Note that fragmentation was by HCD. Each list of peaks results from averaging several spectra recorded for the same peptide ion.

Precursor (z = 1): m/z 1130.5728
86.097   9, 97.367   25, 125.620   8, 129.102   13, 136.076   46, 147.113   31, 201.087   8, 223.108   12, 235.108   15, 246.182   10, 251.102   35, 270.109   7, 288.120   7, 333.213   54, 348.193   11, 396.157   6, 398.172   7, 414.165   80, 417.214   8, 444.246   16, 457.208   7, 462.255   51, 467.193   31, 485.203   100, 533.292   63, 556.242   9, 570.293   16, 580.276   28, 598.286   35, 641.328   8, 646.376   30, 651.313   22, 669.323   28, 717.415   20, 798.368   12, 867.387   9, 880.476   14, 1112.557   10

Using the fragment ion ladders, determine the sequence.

The neutral mass calculated from the precursor m/z 1130.5728 and charge 1+ is 1129.566 Da.

Reading the y ions from the C-terminus, with water plus a proton (19.018) as the start:
y1 147.113: +128.095 = K
y2 246.182: +99.069 = V
y3 333.213: +87.031 = S
y4 462.255: +129.042 = E
y5 533.292: +71.037 = A
y6 646.376: +113.084 = L/I
y7 717.415: +71.039 = A
y8 880.476: +163.061 = Y
How far from the last y ion to MH+? 250.10 = a gap (could be C + F, or S + Y, in either order)

b series, read from the N-terminus, starting from a proton (1.007):
b2 251.102: +250.095 = a gap (could be C + F, or S + Y, in either order)
b3 414.165: +163.063 = Y
b4 485.203: +71.038 = A
b5 598.286: +113.083 = L/I
b6 669.323: +71.037 = A
b7 798.368: +129.045 = E
From the final b ion to the whole peptide (MH+ minus water): 314.19 = a gap (could be K + W, in either order)

What the steps support is [250.095]YALAESVK; they leave the rest open. Each L may be isoleucine.

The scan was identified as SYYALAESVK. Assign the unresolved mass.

250.095 Da is SY, whose residues add up to 250.095.
Peptide mass: 1129.566 Da (calculated).

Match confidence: 0.99
Peaks accounted for: 86.097 immonium L/I | 129.102 y(1)-H2O | 136.076 immonium Y | 147.113 y(1) | 201.087 int(AE) | 223.108 a(2) | 235.108 int(YA) | 246.182 y(2) | 251.102 b(2) | 270.109 int(AES-H2O) | 288.120 int(AES) | 333.213 y(3) | 348.193 int(YAL) | 398.172 int(YYA) | 414.165 b(3) | 444.246 y(4)-H2O | 457.208 a(4) | 462.255 y(4) | 485.203 b(4) | 533.292 y(5) | 570.293 a(5) | 580.276 b(5)-H2O | 598.286 b(5) | 641.328 a(6) | 646.376 y(6) | 651.313 b(6)-H2O | 669.323 b(6) | 717.415 y(7) | 798.368 b(7) | 867.387 b(8)-H2O | 880.476 y(8) | 1112.557 precursor-H2O